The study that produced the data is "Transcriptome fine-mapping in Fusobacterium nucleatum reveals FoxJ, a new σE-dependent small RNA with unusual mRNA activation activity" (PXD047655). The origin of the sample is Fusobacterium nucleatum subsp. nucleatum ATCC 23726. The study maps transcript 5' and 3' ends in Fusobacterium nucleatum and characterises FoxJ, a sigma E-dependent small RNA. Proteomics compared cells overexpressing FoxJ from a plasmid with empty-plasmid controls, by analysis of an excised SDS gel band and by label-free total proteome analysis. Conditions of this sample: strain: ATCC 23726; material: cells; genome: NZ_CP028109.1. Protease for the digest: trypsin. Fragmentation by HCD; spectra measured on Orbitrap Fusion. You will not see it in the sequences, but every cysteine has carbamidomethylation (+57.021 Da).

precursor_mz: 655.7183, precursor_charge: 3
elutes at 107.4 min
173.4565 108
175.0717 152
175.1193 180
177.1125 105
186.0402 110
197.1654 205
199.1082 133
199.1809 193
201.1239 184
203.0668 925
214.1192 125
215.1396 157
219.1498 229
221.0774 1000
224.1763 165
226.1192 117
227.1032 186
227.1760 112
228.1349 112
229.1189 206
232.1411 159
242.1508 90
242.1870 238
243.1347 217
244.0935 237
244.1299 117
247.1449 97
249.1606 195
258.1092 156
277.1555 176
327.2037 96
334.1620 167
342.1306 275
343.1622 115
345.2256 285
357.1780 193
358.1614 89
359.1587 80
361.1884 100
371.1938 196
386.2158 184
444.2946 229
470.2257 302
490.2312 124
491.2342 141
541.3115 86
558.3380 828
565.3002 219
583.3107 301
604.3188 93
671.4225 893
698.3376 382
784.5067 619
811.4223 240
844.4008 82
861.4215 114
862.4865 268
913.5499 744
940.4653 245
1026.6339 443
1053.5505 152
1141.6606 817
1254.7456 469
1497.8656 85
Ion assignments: 175.1193 is y1 +R, 232.1411 is y2 +G, 345.2256 is y3 +L, 444.2946 is y4 +V, 558.3380 is y5 +N, 671.4225 is y6 +I, 784.5067 is y7 +I, 913.5499 is y8 +E, 1026.6339 is y9 +I, 1141.6606 is y10 +D, 1254.7456 is y11 +L, 1497.8656 is y13 +DK, 862.4865 is y15²⁺ +PE, 242.1870 is b2 +KL, 583.3107 is b5 +PED, 541.3115 is y5-NH3, 224.1763 is b2-H2O, 565.3002 is b5-H2O, 199.1082 is int(PE-CO), 199.1809 is int(II-CO), 201.1239 is int(LD-CO), 214.1192 is int(NV), 215.1396 is int(IE-CO), 227.1032 is int(PE), 227.1760 is int(II), 228.1349 is int(IN), 229.1189 is int(LD), 243.1347 is int(IE), 244.1299 is int(DK), 327.2037 is int(INV), 342.1306 is int(PED), 358.1614 is int(DIE), 470.2257 is int(PEDK), 698.3376 is int(PEDKLD)
Possible identities:
#1 KLPEDKLDIEIINVLGR (confidence 70%)
#2 KLPEDKLDIELINVLGR (confidence 25%)
Mass alone cannot separate the I and L versions.
Observed mass: 1964.133 Da